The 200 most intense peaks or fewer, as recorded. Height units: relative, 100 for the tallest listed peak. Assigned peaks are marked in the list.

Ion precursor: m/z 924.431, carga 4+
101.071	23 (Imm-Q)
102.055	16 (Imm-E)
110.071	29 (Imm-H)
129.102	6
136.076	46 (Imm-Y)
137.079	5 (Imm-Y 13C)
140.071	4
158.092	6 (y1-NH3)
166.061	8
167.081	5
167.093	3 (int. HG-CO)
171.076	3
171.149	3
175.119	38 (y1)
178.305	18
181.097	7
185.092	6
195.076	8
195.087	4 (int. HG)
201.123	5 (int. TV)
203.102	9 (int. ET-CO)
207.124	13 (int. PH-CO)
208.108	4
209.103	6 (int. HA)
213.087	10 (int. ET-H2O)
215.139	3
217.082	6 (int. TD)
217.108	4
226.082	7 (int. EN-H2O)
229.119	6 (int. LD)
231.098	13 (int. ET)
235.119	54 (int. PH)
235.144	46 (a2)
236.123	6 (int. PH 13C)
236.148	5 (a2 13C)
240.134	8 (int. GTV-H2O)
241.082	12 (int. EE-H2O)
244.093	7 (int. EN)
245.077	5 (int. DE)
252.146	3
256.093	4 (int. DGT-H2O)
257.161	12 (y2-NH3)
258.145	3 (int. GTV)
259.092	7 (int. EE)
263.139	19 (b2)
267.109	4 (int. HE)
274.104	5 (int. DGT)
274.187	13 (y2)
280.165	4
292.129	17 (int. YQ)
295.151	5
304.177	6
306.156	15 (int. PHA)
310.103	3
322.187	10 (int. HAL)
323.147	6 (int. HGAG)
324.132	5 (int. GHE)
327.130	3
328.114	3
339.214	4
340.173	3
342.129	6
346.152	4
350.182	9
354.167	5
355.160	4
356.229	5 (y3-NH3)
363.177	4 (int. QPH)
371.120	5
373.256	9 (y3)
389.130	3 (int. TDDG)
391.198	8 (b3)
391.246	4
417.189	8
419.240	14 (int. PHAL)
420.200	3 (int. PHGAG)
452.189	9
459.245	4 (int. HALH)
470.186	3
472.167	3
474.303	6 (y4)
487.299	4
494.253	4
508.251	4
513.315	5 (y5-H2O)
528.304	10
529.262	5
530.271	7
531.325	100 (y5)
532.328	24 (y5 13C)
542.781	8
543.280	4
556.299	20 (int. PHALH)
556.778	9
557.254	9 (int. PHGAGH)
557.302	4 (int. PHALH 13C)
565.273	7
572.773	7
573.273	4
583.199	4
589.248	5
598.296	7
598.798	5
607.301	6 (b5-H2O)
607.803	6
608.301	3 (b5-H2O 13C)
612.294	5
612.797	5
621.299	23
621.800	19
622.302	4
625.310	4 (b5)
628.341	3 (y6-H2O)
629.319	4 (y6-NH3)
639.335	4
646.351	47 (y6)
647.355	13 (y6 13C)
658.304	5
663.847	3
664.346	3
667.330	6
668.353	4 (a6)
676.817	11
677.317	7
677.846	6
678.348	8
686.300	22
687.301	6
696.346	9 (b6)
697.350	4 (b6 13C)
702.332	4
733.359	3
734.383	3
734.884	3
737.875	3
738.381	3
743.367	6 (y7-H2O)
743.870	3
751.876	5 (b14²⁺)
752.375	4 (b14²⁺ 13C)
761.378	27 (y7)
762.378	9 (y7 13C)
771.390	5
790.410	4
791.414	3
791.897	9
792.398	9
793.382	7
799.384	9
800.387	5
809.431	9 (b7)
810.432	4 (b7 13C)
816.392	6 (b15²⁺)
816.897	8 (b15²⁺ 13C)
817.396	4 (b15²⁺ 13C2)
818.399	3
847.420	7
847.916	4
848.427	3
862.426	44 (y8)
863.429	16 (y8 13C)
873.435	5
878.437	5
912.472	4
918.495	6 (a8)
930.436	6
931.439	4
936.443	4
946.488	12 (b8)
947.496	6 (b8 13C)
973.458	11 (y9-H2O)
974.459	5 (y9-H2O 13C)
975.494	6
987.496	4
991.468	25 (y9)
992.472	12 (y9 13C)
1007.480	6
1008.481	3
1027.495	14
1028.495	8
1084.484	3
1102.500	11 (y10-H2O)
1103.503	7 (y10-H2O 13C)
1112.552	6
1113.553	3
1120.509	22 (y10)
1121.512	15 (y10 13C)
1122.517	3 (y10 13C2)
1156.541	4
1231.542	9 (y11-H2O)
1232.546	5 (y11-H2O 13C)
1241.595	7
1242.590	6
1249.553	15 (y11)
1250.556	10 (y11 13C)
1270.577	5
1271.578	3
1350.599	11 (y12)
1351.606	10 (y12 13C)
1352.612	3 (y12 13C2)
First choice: VYQPHALHPHGAGHEILDENETEEETDDGTVVR (firm)
Formula: C157H236N46O58 | Calculated monoisotopic mass: 3693.6932 Da | Bonds covered: 20 of 32 | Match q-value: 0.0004 | Source protein: Calponin-homology (CH) domain-containing protein (O3P69_019218, A0AAW0SWZ8) | Protein's organism: Scylla paramamosain | Measured neutral mass: 3693.695 Da | Residues the ladder does not order: V1-Y2, P4-H5, P9-H14, I16-E21

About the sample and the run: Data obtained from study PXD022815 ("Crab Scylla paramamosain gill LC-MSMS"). Organism of origin: Scylla paramamosain. The proteins had been digested by trypsin. Spectra from Orbitrap Fusion Lumos, fragmentation method HCD.